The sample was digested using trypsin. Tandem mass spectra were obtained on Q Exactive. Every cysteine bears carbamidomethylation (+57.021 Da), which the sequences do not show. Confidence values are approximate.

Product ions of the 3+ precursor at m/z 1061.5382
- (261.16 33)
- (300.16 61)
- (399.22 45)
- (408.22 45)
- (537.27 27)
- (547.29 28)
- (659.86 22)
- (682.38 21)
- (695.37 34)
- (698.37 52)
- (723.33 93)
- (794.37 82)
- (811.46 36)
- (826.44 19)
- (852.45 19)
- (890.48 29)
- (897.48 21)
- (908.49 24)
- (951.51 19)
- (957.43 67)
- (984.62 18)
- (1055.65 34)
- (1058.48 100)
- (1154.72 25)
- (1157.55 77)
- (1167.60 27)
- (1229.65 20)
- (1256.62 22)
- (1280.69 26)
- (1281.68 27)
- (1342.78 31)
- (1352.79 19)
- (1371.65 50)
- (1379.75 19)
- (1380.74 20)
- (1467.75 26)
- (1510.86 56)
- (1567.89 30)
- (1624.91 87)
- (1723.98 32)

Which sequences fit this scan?
LEGEVGIIGNGAGLVMSTLDVVTYAGEEFGGK
Match probability: 0.98
Lower-ranked matches: nothing close

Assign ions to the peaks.
261.16 -> y3, 300.16 -> b3, 399.22 -> int(EVGI), 408.22 -> y4, 537.27 -> y5, 698.37 -> b7, 723.33 -> y7, 794.37 -> y8, 811.46 -> b8, 957.43 -> y9, 1058.48 -> y10, 1157.55 -> y11, 1167.60 -> b13, 1256.62 -> y12, 1280.69 -> b14, 1281.68 -> b14 13C, 1371.65 -> y13, 1379.75 -> b15

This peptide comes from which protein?
Succinate--CoA ligase [ADP-forming] subunit beta (sucC, Q0RRK0), residues 264 to 295.

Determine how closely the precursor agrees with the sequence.
The calculated m/z is 1061.5357, so the error is +2.3 ppm.

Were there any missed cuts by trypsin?
None present.